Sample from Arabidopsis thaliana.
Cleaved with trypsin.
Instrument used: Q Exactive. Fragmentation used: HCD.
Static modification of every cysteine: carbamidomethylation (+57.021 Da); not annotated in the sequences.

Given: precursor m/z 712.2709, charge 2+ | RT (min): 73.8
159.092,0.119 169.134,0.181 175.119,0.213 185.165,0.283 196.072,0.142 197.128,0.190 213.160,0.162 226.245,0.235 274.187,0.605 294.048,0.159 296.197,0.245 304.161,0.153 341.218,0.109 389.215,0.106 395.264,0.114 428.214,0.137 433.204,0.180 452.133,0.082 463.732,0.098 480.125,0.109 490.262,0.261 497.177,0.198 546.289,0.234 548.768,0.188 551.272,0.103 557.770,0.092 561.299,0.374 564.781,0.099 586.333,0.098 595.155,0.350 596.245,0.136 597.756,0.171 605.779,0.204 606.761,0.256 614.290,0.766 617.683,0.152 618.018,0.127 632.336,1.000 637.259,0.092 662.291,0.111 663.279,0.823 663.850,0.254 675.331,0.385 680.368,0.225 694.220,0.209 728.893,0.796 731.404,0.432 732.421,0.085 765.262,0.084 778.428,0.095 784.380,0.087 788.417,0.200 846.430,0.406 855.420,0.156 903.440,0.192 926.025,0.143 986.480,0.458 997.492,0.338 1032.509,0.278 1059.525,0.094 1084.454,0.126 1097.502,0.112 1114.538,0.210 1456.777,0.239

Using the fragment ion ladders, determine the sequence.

The precursor at m/z 712.2709, charge 2+, has a neutral mass of 1422.527 Da.

y ions, from the C-terminus, starting at water plus a proton (19.018):
y1 175.119: +156.101 = R
y2 274.187: +99.068 = V
y3 389.215: +115.028 = D
y4 490.262: +101.047 = T
y5 561.299: +71.037 = A
y6 632.336: +71.037 = A
y7 731.404: +99.068 = V
y8 846.430: +115.026 = D
y9 1032.509: +186.079 = W
Beyond the last y ion, up to the whole peptide (MH+): 391.03 = a gap, left open

Sequence with mass gaps: <gap 391.03>WDVAATDVR.

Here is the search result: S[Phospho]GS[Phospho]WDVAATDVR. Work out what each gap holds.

391.03 = S[Phospho]GS[Phospho] (calculated 391.018)
Peptide mass: 1422.522 Da (calculated).

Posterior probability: 0.99
Peak assignments:
mz,ion
159.092,imm. W
175.119,y1
274.187,y2
294.048,b3-H3PO4
389.215,y3
480.125,b4-H3PO4
490.262,y4
551.272,y10-H3PO4++
561.299,y5
595.155,b5-H3PO4
632.336,y6
663.279,prec-H3PO4++
694.220,b6-H3PO4
731.404,y7
765.262,b7-H3PO4
846.430,y8
1032.509,y9
Further peaks fit a co-eluting peptide: KPEDGSAVAAAPVVVPPPVEEAHPVEKK, charge 4, m/z 712.64; its peaks: b8 784.380, b9 855.420, b11 997.492, y13 1456.777